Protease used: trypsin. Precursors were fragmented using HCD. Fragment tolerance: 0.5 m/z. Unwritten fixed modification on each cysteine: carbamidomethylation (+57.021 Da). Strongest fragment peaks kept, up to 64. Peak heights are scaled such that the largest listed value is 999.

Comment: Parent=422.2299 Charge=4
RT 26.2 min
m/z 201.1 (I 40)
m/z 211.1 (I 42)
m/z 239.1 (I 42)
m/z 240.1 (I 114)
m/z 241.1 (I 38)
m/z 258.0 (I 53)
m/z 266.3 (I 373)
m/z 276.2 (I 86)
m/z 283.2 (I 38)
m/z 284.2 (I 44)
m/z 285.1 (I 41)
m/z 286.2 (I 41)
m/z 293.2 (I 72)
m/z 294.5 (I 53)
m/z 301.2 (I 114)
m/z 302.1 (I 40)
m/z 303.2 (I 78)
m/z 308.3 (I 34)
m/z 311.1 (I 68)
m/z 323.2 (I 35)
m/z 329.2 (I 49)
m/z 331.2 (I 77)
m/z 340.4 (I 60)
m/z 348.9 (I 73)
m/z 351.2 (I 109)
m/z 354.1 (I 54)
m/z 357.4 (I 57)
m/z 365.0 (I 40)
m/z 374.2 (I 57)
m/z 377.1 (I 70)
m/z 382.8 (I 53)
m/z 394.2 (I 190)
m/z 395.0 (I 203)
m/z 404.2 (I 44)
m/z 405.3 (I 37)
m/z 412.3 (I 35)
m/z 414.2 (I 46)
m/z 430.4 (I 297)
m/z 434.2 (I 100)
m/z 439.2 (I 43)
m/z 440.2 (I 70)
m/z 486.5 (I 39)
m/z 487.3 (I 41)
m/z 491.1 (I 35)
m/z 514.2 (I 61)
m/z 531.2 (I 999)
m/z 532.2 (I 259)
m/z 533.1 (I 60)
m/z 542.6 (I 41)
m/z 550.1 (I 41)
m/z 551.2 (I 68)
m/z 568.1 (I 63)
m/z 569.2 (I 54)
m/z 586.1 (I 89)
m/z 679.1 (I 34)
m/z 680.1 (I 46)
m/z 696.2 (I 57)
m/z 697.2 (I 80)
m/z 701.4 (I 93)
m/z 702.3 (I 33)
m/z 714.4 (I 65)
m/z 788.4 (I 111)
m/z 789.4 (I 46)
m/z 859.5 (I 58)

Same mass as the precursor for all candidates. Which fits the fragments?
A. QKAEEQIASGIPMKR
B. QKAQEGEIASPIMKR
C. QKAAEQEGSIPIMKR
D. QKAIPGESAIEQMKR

Candidate A: QKAEEQIASGIPMKR.

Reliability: high, 99%
Peak identities: y4 531.2, y4^2 266.3, y8^2 430.4, y4+i 532.2, y7^2 395.0, b2-NH3 240.1, y7 788.4, y6^2 351.2, y3 434.2, y6 701.4, b5 586.1, b6-NH3 697.2, y2 303.2, b4-NH3 440.2, b3-NH3 311.1, y8 859.5, y7+i 789.4, b4-H2O 439.2, b2-H2O 239.1, y6+i 702.3